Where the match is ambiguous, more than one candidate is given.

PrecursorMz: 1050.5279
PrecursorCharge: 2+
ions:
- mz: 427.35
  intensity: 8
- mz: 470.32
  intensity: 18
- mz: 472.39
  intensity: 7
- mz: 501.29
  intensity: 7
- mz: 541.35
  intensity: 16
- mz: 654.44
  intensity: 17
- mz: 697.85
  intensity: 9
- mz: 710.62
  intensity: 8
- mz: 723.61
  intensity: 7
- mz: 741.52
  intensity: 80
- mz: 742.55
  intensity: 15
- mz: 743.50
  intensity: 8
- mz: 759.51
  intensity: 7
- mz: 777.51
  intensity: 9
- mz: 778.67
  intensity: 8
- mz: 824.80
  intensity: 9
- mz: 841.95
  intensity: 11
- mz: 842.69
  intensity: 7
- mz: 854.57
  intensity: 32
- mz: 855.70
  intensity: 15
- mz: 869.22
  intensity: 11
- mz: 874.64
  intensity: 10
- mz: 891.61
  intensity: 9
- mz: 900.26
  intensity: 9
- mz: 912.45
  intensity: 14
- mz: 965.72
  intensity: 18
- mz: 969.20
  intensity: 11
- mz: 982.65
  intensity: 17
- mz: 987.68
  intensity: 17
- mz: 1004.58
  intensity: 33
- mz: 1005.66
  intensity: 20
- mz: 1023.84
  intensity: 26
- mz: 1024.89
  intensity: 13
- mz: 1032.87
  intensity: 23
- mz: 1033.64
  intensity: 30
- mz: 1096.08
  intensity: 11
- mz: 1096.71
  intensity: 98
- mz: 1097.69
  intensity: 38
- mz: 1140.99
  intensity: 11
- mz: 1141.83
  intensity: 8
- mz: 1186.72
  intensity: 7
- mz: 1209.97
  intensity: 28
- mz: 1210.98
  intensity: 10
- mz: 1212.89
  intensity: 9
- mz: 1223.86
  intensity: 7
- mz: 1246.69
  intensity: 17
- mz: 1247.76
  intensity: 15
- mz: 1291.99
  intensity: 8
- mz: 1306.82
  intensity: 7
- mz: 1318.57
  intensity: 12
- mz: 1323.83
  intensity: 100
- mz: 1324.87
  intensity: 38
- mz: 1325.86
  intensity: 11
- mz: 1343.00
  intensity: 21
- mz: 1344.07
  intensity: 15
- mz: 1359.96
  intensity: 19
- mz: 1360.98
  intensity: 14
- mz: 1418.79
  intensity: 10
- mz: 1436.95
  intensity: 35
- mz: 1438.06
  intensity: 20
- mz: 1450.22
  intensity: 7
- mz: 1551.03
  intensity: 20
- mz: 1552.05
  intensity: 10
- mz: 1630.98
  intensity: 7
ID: FESWNLNINQISLADAEK(+8) (prob. 99%)
Chemical formula: C87[13C]6H142N22[15N]2O31 | Mass error: -0.1 ppm | Backbone bonds with an ion: 12 of 17 | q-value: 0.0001 | Protein match: Shikimate dehydrogenase (NADP(+)) (aroE, A6QHD8) | Position in protein: 154-171 | Taxon: Staphylococcus aureus | Residues the ladder does not order: F1-S3, D15-K18
Fragment annotation:
- y4, 470.32
- y5, 541.35
- y6, 654.44
- y7, 741.52
- y8, 854.57
- y9, 982.65
- y10, 1096.71
- y12, 1323.83
- y13, 1436.95
- y14, 1551.03
- y15^2, 869.22
- b6, 777.51
- b7, 891.61
- b8, 1004.58
- b10, 1246.69
- b14, 1630.98
- y7-H2O, 723.61
- y12-NH3, 1306.82
- b6-H2O, 759.51
- b8-NH3, 987.68
- a12 or y13-H2O, 1418.79
- y7+i, 742.55
- y8+i, 855.70
- b8+i, 1005.66
- y10+i, 1097.69
- b10+i, 1247.76
- y12+i, 1324.87
- y13+i, 1438.06
- y14+i, 1552.05

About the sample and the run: Sample origin: Staphylococcus aureus subsp. aureus str. Newman. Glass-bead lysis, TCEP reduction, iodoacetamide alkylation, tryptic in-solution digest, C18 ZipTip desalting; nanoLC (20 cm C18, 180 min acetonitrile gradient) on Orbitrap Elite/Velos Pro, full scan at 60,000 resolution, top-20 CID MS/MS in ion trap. Conditions of this sample: strain: Newman; material: cells; medium: chemically defined medium without methionine; treatment: methionine addition after methionine deprivation; dose: 10 mM methionine. The digesting enzyme was trypsin. Expect fragment mass errors of up to 0.5 m/z.